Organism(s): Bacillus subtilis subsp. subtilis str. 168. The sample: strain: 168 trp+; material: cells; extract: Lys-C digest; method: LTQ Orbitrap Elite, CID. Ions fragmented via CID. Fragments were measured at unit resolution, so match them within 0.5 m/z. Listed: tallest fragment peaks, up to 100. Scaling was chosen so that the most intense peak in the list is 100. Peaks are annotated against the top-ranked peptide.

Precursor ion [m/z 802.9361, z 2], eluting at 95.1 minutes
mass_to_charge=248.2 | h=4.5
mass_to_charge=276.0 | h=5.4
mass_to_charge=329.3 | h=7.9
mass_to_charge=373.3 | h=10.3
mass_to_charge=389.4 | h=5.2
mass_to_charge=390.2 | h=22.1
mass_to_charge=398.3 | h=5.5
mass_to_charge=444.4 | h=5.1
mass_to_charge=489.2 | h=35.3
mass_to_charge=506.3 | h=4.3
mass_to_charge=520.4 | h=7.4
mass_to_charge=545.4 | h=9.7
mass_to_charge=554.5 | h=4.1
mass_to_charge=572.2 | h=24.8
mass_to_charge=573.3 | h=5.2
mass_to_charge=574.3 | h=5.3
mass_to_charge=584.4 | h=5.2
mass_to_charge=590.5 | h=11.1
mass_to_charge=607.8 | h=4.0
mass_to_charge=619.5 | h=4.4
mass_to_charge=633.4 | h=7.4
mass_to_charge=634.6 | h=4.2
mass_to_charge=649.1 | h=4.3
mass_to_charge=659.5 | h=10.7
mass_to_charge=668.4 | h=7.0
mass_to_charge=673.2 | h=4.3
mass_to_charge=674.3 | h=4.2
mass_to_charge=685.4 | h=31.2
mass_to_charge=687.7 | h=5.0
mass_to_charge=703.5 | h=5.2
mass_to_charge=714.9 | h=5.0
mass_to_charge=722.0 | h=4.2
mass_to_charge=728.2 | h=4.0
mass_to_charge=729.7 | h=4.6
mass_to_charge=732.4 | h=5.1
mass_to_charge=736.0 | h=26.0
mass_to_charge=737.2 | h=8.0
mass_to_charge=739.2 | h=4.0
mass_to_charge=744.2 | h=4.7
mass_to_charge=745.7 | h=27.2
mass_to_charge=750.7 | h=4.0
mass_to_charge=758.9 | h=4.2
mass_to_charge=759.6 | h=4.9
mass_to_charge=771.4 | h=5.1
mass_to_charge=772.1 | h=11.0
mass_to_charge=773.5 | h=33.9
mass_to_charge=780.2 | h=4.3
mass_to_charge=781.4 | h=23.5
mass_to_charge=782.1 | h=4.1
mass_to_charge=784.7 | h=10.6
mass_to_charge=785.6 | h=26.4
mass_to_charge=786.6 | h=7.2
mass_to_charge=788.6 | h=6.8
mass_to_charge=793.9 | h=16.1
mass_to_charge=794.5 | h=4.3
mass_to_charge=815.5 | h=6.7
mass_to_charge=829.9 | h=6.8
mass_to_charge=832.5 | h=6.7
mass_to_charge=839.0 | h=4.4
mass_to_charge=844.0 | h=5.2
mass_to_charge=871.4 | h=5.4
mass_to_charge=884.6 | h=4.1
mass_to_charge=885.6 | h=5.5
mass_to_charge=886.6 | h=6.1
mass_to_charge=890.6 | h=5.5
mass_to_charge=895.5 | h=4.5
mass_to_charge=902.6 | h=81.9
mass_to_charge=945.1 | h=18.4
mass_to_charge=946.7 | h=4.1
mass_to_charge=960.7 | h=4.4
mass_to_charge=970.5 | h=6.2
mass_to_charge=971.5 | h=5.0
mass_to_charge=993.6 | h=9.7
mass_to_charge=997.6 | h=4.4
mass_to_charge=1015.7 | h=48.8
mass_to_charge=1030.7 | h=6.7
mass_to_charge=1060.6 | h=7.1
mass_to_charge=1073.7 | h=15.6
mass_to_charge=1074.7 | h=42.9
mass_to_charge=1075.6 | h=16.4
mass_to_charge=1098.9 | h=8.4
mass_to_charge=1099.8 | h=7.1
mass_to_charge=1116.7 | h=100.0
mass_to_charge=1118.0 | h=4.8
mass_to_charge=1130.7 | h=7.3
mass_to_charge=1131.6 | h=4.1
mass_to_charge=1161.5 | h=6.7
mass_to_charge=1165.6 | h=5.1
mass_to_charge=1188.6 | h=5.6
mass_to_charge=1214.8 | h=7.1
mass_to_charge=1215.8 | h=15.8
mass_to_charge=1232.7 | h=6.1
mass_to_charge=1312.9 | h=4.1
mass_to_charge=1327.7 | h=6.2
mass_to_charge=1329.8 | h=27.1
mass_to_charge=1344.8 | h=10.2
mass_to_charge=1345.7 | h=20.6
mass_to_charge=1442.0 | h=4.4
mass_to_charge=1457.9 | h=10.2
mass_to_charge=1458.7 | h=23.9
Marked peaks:
1116.7,y10
902.6,y8
1015.7,y9
489.2,b4
773.5,y7
685.4,b6-H2O
1329.8,y12
572.2,b5-H2O
1458.7,b13
390.2,b3
1345.7,b12
793.9,parent-H2O++
1215.8,y11
590.5,b5
659.5,y6
373.3,b3-NH3 or y3
545.4,y5
1060.6,b9
815.5,b7-NH3
832.5,b7
1161.5,b10
1327.7,b12-H2O
1232.7,b11
885.6,y8-NH3
703.5,b6
444.4,y4
248.2,a2
997.6,y9-H2O
884.6,y8-H2O
946.7,b8
1312.9,y12-NH3
Peptide matches:
1. [+57.0215]-AFNVTLENNTALLK | 0.85
2. other | 0.15
Modified residues: carbamidomethylation on the N-terminus
Error: +0.4 ppm
Matched intensity: 52%
Bonds covered: 12 of 13
From protein: Manganese-dependent inorganic pyrophosphatase (ppaC, P37487)
Species: Bacillus subtilis
Measured neutral mass: 1603.858 Da
Order taken from the database: A1-F2